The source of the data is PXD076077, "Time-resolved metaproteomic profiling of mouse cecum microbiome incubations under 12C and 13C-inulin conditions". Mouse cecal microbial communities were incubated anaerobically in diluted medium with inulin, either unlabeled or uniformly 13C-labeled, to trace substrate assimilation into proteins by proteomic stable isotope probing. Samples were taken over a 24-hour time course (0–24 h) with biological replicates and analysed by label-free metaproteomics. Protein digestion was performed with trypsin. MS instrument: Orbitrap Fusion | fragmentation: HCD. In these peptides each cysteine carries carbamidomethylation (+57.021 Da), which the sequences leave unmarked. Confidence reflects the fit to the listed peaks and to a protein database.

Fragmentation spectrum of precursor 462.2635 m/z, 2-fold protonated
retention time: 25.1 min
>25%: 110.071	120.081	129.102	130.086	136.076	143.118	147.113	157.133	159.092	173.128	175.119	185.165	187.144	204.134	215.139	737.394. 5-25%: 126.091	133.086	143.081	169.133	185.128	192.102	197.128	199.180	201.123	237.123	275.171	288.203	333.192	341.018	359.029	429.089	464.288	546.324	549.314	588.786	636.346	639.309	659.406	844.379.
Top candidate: YTITGIAGK
Confidence in the match: confident
Alternatives: none
Mods: none; Elemental formula: C42H70N10O13; Calculated mass: 922.5124 Da; Matched intensity: 31%; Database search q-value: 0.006
Peak annotations:
147.113 y1
204.134 y2
275.171 y3
546.324 y6
659.406 y7
129.102 y1-H2O
130.086 y1-NH3
237.123 a2
136.076 immonium Y